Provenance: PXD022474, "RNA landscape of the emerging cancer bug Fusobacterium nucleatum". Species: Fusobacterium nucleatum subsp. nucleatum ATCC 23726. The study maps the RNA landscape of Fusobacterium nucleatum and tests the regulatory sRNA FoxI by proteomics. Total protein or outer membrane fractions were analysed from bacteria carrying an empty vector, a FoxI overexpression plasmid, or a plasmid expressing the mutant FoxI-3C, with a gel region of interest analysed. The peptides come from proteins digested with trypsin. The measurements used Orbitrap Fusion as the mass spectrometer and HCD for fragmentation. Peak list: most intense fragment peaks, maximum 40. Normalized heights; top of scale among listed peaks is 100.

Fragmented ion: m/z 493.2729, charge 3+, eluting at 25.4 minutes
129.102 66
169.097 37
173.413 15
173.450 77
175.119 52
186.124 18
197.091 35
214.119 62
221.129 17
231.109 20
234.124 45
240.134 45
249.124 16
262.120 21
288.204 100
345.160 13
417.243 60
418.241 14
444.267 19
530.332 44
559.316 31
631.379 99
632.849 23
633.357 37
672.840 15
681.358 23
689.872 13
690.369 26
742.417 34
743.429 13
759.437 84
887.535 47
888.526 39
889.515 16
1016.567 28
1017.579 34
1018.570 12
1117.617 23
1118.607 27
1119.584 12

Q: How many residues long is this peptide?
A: Length: 12 residues.

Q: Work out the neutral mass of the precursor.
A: Evaluating 3 × (m/z − 1.00728) gives 1476.797 Da.

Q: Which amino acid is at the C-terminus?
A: It is arginine (R).

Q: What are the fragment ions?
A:
y1 +R: 175.119
y2 +I: 288.204
y3 +E: 417.243
y4 +L: 530.332
y5 +T: 631.379
y6 +Q: 759.437
y7 +K: 887.535
y7²⁺: 444.267
y8 +E: 1016.567
y9 +T: 1117.617
y9²⁺: 559.316
y10²⁺ +F: 632.849
y11²⁺ +N: 689.872
b2 +VN: 214.119
y6-NH3: 742.417
y11-NH3²⁺: 681.358
b2-NH3: 197.091
a2: 186.124
int(FT-CO): 221.129
int(NF-CO): 234.124
int(FT): 249.124
int(NF): 262.120
y8 13C: 1017.579

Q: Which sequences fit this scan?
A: VNFTEKQTLEIR
Match probability: 0.99